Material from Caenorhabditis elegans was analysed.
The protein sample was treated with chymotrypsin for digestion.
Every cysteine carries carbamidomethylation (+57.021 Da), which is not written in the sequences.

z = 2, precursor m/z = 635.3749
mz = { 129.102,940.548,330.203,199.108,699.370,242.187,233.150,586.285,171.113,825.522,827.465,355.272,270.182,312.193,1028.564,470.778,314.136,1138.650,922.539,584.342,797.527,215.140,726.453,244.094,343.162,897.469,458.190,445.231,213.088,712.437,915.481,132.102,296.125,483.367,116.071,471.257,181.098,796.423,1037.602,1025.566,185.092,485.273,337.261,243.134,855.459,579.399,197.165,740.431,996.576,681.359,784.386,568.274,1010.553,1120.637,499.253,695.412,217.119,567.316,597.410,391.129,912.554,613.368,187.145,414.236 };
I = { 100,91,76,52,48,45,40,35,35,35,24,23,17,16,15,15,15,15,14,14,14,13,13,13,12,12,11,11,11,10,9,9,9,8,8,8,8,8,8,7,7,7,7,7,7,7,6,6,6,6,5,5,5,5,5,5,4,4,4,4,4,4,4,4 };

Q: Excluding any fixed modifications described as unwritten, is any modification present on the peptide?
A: The answer is no.

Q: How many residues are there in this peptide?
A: 11 residues long.

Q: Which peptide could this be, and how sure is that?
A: IKIKNEVDPTL [99%]

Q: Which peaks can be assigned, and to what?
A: 132.102 [y1], 171.113 [internal PT-CO], 181.098 [internal PT-H2O], 185.092 [internal DP-CO], 199.108 [internal PT], 213.088 [internal DP], 215.140 [y2-H2O], 233.150 [y2], 242.187 [b2], 244.094 [internal NE], 296.125 [internal DPT-H2O], 312.193 [y3-H2O], 314.136 [internal DPT], 330.203 [y3], 337.261 [b3-H2O], 343.162 [internal NEV], 355.272 [b3], 445.231 [y4], 458.190 [internal NEVD], 470.778 [b8^2], 471.257 [internal KNEV], 483.367 [b4], 485.273 [internal IKNE], 579.399 [b5-H2O], 597.410 [b5], 726.453 [b6], 797.527 [a7], 825.522 [b7], 897.469 [y8-H2O], 912.554 [a8], 915.481 [y8], 922.539 [b8-H2O], 940.548 [b8], 1010.553 [y9-H2O], 1028.564 [y9], 1037.602 [b9], 1120.637 [b10-H2O], 1138.650 [b10]

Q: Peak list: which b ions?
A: b2, b3, b4, b5, b6, b7, b8, b9 and b10.